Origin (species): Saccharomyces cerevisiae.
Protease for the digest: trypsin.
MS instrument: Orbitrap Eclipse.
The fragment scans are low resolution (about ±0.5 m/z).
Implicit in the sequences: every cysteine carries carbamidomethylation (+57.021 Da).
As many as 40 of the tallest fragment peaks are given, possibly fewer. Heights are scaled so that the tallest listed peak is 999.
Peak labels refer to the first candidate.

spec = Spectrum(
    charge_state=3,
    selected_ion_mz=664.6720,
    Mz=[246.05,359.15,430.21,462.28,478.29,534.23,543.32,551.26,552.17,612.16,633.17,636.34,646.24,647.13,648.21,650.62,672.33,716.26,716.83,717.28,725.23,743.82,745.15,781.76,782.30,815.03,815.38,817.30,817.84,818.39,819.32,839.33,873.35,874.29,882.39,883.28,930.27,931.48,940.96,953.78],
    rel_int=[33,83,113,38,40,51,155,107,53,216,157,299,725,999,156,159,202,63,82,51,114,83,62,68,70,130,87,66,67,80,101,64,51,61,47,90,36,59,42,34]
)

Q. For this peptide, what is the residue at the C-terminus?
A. That is arginine (R).

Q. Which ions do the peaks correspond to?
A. 246.05 y(2) | 359.15 y(3) | 430.21 y(4) | 543.32 y(5) | 672.33 y(6) | 819.32 y(7) | 647.13 y(11)^2 | 882.39 y(15)^2 | 725.23 b(12)^2 | 782.30 b(13)^2 | 817.84 b(14)^2 | 716.26 b(12)-18^2

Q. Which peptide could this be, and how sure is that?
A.
  IDDSRIEENTFEIALAR [0.99]